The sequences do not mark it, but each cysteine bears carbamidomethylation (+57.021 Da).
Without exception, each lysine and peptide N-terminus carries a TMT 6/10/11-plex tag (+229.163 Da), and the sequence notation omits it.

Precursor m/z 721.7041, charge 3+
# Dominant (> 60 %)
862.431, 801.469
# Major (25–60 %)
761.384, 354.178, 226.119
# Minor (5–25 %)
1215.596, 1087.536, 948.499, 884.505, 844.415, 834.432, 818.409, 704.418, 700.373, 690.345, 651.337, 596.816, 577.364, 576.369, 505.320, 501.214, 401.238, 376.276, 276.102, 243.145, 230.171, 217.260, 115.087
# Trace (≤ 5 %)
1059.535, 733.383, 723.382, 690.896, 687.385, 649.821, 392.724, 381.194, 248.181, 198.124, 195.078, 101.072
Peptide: CSVNATPQQM(ox)PQAEK
Reliability: 99%
PTMs: oxidation on M10; Chemical formula: C84[13C]8H153N23[15N]2O30S2; Error: +1.8 ppm; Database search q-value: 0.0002; Protein: Presequence protease, mitochondrial (Pitrm1, A0A0G2K6D5); Location: 779-793; Organism: Rattus norvegicus; Precursor neutral mass: 2162.090 Da; Order not fixed by the main ion series: C1-N4, P7-Q8, Q12-A13
Fragment matches:
y1	376.28
y2	505.32
y4	704.42
y5	801.47
y5^2	401.24
y6	948.50
y9^2	651.34
b4	690.35
b5	761.38
b6	862.43
b8	1087.54
b9	1215.60
y4-17	687.39
y5-17^2	392.72
y6-64	884.51
y7-17	1059.54
b6-18	844.42
a5	733.38
a6	834.43
prec-64^3	700.37
internal-PQ-28	198.12
internal-PQ	226.12
internal-QM(ox)	276.10
internal-PQQ	354.18
internal-PQQM(ox)	501.21
immonium Q	101.07
cleaved tag	230.17

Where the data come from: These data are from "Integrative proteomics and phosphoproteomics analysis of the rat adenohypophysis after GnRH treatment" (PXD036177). Organism: Rattus norvegicus. Conditions of this sample: material: adenohypophysis; multiplexed conditions: negative control and GnRH (gonadorelin) treated. Proteins were proteolysed with trypsin. Acquisition details: instrument Q Exactive HF, fragmentation HCD.